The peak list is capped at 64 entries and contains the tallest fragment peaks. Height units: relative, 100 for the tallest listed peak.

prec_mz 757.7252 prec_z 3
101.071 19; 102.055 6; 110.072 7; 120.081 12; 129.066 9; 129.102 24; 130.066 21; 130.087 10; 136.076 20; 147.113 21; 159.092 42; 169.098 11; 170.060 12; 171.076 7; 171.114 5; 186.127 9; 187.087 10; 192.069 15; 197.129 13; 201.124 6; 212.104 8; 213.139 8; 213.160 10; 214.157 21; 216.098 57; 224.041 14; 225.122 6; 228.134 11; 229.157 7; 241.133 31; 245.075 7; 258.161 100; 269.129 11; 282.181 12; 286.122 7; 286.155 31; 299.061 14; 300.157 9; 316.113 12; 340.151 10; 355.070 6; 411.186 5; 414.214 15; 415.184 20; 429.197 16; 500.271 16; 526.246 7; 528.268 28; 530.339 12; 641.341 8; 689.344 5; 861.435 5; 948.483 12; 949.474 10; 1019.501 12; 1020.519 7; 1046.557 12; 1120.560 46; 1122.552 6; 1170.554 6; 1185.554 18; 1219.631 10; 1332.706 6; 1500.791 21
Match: WVQIDEPALVTASSEDVRGAK - very strong
Calculated monoisotopic mass: 2270.1543 Da
Bond coverage: 11 of 20
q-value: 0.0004
Organism: Bacillus subtilis
Observed mass: 2270.154 Da
Explained peaks:
101.071 19 [imm Q]; 102.055 6 [imm E]; 110.072 7 [?]; 120.081 12 [?]; 129.066 9 [?]; 129.102 24 [y1-H2O]; 130.066 21 [?]; 130.087 10 [y1-NH3]; 136.076 20 [?]; 147.113 21 [y1]; 159.092 42 [imm W]; 169.098 11 [?]; 170.060 12 [?]; 171.076 7 [?]; 171.114 5 [?]; 186.127 9 [?]; 187.087 10 [?]; 192.069 15 [?]; 197.129 13 [?]; 201.124 6 [y2-NH3]; 212.104 8 [?]; 213.139 8 [?]; 213.160 10 [?]; 214.157 21 [?]; 216.098 57 [?]; 224.041 14 [?]; 225.122 6 [?]; 228.134 11 [?]; 229.157 7 [?]; 241.133 31 [?]; 245.075 7 [?]; 258.161 100 [a2]; 269.129 11 [?]; 282.181 12 [int(PAL)]; 286.122 7 [?]; 286.155 31 [b2]; 299.061 14 [?]; 300.157 9 [?]; 316.113 12 [?]; 340.151 10 [?]; 355.070 6 [?]; 411.186 5 [?]; 414.214 15 [b3]; 415.184 20 [?]; 429.197 16 [?]; 500.271 16 [?]; 526.246 7 [?]; 528.268 28 [?]; 530.339 12 [y5]; 641.341 8 [?]; 689.344 5 [?]; 861.435 5 [y8]; 948.483 12 [y9]; 949.474 10 [?]; 1019.501 12 [y10]; 1020.519 7 [?]; 1046.557 12 [?]; 1120.560 46 [y11]; 1122.552 6 [?]; 1170.554 6 [?]; 1185.554 18 [?]; 1219.631 10 [y12]; 1332.706 6 [y13]; 1500.791 21 [y15]

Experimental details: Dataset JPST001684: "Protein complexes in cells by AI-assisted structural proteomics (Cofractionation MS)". The specimen is from Bacillus subtilis subsp. subtilis str. 168. Recorded for this sample: strain: 168. The digest was prepared with trypsin. Instrument: Q Exactive.